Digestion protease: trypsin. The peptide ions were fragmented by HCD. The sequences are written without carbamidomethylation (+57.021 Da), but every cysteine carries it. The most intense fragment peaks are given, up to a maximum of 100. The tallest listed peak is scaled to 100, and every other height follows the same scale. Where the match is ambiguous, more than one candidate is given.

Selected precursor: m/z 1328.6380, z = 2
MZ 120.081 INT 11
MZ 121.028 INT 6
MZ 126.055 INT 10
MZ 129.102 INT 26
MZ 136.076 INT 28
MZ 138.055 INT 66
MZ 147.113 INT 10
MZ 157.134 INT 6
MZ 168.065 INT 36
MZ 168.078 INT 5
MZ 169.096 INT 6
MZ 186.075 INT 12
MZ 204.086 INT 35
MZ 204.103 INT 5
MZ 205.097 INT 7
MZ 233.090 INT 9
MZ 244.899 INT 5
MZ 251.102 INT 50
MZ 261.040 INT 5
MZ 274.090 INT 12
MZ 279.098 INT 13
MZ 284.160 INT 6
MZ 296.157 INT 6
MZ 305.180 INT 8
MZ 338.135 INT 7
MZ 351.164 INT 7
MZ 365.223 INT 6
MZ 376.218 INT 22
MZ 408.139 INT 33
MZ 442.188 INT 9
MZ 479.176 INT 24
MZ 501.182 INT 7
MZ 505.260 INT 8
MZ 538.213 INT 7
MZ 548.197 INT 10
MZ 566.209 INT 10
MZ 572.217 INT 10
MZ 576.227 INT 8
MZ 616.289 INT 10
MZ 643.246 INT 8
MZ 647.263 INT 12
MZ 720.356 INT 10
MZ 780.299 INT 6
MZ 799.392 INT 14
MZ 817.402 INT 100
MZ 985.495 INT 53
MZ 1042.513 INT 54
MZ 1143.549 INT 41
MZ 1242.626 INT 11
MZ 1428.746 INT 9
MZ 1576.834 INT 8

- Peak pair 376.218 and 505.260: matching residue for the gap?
  A gap of 129.042 fits glutamate (E), residue mass 129.043.

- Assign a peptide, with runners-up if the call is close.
  N(+0.98)YEASVDSLTFSVVTGPAPSQEAGTK, firm, 99%

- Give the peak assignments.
  y1 = 147.113 | y3 = 305.180 | y4 = 376.218 | y5 = 505.260 | y7 = 720.356 | y8 = 817.402 | y10 = 985.495 | y11 = 1042.513 | y12 = 1143.549 | y13 = 1242.626 | y15 = 1428.746 | b2 = 279.098 | b3 = 408.139 | b4 = 479.176 | b5 = 566.209 | b7 = 780.299 | y1-H2O = 129.102 | y6-NH3 = 616.289 | y8-H2O = 799.392 | b5-H2O = 548.197 | b6-H2O = 647.263 | a2 = 251.102 | a5 = 538.213 | internal PA = 169.096 | F immonium = 120.081 | Y immonium = 136.076